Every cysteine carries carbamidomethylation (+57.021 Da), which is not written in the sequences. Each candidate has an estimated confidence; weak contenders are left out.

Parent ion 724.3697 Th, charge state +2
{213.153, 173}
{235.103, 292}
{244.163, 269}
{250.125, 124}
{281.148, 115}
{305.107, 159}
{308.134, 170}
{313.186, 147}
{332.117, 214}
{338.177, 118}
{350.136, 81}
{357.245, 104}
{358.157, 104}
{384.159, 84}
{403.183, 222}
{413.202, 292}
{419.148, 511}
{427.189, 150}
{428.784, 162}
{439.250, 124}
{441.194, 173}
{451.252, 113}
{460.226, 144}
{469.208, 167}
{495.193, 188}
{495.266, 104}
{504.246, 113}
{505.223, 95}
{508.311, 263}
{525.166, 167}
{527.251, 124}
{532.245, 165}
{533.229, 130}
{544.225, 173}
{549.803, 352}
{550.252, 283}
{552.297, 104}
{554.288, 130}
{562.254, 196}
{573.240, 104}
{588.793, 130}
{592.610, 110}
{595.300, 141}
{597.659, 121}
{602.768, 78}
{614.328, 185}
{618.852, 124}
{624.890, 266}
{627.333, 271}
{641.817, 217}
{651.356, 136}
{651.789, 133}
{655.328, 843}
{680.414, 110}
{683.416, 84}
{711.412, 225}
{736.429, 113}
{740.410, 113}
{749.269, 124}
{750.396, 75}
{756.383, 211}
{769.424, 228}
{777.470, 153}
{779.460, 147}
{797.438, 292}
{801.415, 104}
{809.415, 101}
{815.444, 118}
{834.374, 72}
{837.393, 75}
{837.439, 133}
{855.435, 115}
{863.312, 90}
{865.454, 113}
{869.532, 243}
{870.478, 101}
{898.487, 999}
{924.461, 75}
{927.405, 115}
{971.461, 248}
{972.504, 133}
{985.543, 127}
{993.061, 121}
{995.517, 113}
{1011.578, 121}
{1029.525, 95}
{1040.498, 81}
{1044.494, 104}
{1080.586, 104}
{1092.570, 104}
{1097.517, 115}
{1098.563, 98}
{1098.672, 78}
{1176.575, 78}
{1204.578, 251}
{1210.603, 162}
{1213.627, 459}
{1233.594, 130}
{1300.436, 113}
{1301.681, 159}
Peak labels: none made
Candidates, best first: unidentified

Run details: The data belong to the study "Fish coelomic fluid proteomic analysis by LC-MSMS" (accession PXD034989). The enzyme used for digestion was trypsin. Recorded on timsTOF Pro.